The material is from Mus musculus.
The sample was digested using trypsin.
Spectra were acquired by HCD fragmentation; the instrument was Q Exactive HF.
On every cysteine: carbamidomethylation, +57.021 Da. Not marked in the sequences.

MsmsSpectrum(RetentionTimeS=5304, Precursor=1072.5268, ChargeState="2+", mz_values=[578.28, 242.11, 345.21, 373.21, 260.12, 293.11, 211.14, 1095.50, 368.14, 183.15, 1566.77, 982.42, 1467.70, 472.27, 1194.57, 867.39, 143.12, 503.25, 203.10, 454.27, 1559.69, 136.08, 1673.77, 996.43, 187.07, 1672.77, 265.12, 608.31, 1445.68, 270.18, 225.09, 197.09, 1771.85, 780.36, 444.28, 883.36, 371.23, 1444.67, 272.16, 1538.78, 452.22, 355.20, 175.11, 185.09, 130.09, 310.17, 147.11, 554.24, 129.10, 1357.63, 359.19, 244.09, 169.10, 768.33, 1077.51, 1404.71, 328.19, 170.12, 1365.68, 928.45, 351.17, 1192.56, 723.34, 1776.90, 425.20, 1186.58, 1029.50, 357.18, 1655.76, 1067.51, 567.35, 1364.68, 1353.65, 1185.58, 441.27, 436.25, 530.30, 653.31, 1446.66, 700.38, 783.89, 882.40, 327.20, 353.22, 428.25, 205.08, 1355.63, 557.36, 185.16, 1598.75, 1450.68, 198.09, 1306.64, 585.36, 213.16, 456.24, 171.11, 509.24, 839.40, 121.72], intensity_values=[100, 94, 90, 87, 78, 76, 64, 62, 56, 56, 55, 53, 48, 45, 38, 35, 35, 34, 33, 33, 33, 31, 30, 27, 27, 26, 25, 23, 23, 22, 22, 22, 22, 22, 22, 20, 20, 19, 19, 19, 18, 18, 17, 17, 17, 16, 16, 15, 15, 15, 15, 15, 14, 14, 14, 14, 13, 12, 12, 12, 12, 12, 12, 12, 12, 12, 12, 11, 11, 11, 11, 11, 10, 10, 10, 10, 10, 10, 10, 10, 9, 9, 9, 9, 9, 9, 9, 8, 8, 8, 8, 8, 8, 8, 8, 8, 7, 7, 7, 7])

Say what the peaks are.
y2 205.08; y3 368.14; y5 578.28; y8 928.45; y9 1029.50; y11 1185.58; y13 1357.63; y14 1444.67; y15 1559.69; y16 1672.77; y17 1771.85; b2 203.10; b3 260.12; b4 373.21; b5 472.27; b6 585.36; b7 700.38; b14 1353.65; b15 1467.70; b16 1566.77; b16++ 783.89; b18 1776.90; y2-H2O 187.07; y16-NH3 1655.76; b2-H2O 185.09; b3-H2O 242.11; b4-H2O 355.20; b5-H2O 454.27; b6-H2O 567.35; b15-NH3 1450.68; a2 175.11; a4 345.21; a5 444.28; a6 557.36; a16 1538.78; int(GI-CO) 143.12; int(GI) 171.11; int(PI-CO) 183.15; int(IV-CO) 185.16; int(PI) 211.14; int(IV) 213.16; int(YE-CO) 265.12; int(GIV) 270.18; int(TGI) 272.16; int(YE) 293.11; int(VLD) 328.19; int(HNV) 351.17; int(TGIV) 371.23; int(IVLD) 441.27; int(VTHN) 452.22; int(PIYE) 503.25; immonium Y 136.08; y11 isotope 1186.58; y14 isotope 1445.68; y16 isotope 1673.77

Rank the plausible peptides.
* TTGIVLDSGDGVTHNVPIYEG (prob. 0.99)

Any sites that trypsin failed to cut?
No, none.

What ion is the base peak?
The signal at m/z 578.28 corresponds to y5, namely the last 5 residues (PIYEG), charge 1+.